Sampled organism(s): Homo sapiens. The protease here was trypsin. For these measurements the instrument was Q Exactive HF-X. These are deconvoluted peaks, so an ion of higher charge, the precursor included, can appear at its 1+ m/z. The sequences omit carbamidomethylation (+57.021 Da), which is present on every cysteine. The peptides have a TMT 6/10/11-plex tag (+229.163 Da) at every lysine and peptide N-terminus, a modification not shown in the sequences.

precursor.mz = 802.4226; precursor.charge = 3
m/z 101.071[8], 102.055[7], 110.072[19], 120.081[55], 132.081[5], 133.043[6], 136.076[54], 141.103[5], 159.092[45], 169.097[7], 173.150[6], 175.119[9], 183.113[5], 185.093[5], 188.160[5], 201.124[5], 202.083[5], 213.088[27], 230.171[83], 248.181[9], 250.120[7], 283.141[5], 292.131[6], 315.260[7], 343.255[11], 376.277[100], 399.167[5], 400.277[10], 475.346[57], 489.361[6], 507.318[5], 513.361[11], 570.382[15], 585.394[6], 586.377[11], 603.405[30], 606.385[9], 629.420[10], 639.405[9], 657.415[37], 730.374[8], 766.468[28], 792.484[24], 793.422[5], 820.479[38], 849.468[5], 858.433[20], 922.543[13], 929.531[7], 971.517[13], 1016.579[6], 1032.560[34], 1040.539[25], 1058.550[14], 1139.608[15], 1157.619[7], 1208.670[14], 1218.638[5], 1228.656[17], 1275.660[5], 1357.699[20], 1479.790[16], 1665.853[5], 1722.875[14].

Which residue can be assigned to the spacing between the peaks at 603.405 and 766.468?
A residue mass of 163.063, that of tyrosine (Y), matches the observed gap of 163.063.

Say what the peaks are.
376.28 y1 +K, 475.35 y2 +V, 603.41 y3 +Q, 766.47 y4 +Y, 929.53 y5 +Y, 343.26 b1 +L, 400.28 b2 +G, 513.36 b3 +L, 570.38 b4 +G, 657.42 b5 +S, 820.48 b6 +Y, 1032.56 b8 +PD, 1218.64 b9 +W, 1275.66 b10 +G, 585.39 y3-H2O, 586.38 y3-NH3, 639.41 b5-H2O, 315.26 a1, 629.42 a5, 792.48 a6, 185.09 int. PD-CO, 202.08 int. SN, 213.09 int. PD, 292.13 int. YQ, 399.17 int. PDW, 101.07 immonium Q, 136.08 immonium Y, 159.09 immonium W, 230.17 cleaved tag

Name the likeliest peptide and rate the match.
1. LGLGSYPDWGSNYYQVK - 0.99

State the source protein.
FAD synthase (FLAD1, Q8NFF5), residues 308 to 324.

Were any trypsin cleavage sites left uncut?
Count: 0.